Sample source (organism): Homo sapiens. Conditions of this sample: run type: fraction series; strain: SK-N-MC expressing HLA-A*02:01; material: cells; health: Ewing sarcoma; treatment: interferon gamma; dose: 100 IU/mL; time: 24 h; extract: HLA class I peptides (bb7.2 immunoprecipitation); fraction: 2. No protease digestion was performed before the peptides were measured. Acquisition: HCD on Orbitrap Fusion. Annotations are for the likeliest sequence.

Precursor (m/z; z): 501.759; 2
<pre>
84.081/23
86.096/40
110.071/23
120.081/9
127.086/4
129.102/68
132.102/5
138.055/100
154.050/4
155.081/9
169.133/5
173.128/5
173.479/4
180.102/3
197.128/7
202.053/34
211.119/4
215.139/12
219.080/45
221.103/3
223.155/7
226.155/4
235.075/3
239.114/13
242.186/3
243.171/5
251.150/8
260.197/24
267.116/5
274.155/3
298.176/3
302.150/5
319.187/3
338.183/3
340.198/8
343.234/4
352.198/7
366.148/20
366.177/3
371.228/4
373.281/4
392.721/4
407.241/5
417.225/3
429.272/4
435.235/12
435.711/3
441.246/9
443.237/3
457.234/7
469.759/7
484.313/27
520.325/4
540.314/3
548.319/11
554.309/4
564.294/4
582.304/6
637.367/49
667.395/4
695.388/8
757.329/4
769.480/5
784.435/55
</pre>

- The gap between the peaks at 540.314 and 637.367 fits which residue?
  Taking the difference yields 97.053, in agreement with proline (P), residue mass 97.053.

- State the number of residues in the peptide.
  The peptide has 9 residues.

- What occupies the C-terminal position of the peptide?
  A = alanine.

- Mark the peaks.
  86.10 immonium L/I, 110.07 immonium H, 120.08 immonium F, 155.08 b2-CH4SO, 219.08 b2, 298.18 PVT internal, 302.15 b3-CH4SO, 319.19 y6 2+, 338.18 VTH internal, 340.20 y3, 352.20 THI internal, 366.15 b3, 392.72 y7 2+, 435.24 PVTH internal, 441.25 y4, 457.23 b8 2+, 469.76 precursor-CH4SO 2+, 540.31 y5, 548.32 PVTHI internal, 637.37 y6, 784.44 y7

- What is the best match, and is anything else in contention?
  1) AM(ox)FPVTHIA	99%

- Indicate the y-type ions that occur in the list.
  y3, y4, y5, y6 and y7.

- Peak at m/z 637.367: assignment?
  mz=637.367; ion=y6; description=the last 6 residues (PVTHIA), charge 1+

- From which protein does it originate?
  cAMP-dependent protein kinase type I-beta regulatory subunit (PRKAR1B, P31321), residues 152 to 160.

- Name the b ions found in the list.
  b2, b3 and b8.